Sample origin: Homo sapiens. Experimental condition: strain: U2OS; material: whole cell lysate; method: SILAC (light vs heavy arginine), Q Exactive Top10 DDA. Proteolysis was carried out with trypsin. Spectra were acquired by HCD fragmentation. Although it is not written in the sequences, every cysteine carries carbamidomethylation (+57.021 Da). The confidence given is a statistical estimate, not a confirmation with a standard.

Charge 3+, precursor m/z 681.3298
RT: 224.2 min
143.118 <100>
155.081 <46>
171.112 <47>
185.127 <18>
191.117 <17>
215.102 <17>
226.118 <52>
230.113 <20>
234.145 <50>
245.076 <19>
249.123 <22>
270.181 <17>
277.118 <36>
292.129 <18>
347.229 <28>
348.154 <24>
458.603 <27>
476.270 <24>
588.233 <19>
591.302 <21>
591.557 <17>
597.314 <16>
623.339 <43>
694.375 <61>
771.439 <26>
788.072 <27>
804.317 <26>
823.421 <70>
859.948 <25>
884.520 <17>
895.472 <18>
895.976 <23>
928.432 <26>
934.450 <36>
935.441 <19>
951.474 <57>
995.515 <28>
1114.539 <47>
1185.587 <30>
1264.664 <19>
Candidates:
#1 GIVDQSQ(+0.98)QAYQEAFEISK - 40%
#2 GIVDQ(+0.98)SQQAYQEAFEISK - 35%
#3 GIVDQSQQ(+0.98)AYQEAFEISK - 20%
Localization is not certain.
Observed mass: 2040.968 Da
Annotation for the leading candidate:
234.145	y2
347.229	y3
476.270	y4
623.339	y5
694.375	y6
823.421	y7
951.474	y8
1114.539	y9
1185.587	y10
171.112	b2
270.181	b3
928.432	b9
934.450	y8-NH3
143.118	a2
215.102	internal VD
249.123	internal FE-CO
277.118	internal FE
292.129	internal YQ
348.154	internal EAF